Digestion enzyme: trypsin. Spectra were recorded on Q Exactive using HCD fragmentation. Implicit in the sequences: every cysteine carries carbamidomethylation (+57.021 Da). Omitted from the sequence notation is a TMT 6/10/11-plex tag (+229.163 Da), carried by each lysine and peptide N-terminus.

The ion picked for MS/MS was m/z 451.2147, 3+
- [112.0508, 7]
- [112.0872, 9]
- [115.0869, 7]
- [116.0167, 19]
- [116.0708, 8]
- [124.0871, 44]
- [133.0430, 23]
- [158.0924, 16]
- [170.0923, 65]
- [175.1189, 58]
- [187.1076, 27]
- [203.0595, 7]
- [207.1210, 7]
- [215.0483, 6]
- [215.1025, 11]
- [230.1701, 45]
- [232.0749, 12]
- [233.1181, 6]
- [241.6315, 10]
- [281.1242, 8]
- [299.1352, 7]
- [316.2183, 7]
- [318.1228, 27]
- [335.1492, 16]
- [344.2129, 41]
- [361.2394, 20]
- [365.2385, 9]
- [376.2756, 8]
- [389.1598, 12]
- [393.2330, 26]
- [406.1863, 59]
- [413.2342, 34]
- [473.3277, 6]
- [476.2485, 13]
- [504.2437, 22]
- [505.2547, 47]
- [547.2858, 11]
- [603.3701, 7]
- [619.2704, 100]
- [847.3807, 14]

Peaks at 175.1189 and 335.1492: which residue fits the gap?
The match is cysteine (C) with carbamidomethylation: gap 160.0303, residue mass 160.0306.

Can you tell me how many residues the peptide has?
Its length is 9 residues.

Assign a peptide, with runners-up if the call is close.
NCDLDVACR (prob. 0.99)

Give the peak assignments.
R-NH3 immonium = 112.0872, C(cam) immonium = 133.0430, y(1)-NH3 = 158.0924, y(1) = 175.1189, internal DV-CO = 187.1076, internal DV = 215.1025, tag ion = 230.1701, internal AC = 232.0749, a(1) = 316.2183, y(2)-NH3 = 318.1228, y(2) = 335.1492, b(1) = 344.2129, y(3)-NH3 = 389.1598, y(3) = 406.1863, a(2) = 476.2485, b(2) = 504.2437, y(4) = 505.2547, b(3) = 619.2704, b(5) = 847.3807